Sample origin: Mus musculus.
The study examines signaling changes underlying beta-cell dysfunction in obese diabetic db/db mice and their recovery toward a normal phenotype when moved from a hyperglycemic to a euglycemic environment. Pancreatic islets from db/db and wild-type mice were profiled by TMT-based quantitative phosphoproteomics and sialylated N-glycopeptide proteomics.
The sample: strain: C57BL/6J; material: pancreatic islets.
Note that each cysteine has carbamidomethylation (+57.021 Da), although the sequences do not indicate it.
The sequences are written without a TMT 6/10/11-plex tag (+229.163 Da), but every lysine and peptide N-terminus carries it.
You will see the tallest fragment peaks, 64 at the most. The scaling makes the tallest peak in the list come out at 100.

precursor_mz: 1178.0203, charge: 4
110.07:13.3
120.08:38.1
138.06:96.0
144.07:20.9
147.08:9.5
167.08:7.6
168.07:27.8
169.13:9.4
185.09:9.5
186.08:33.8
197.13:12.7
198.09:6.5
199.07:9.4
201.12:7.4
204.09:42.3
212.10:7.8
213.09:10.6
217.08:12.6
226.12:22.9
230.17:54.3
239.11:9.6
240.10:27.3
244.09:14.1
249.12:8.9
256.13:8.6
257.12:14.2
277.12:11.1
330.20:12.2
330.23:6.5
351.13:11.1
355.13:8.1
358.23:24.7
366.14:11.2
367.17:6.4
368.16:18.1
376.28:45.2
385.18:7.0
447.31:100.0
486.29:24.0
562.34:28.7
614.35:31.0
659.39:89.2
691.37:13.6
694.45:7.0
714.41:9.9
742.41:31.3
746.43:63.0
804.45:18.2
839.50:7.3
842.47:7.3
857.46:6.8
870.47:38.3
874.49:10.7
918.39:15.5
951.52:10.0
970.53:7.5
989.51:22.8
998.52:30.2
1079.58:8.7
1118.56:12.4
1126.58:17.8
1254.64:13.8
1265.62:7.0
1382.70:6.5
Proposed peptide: none found
Precursor neutral mass: 4708.052 Da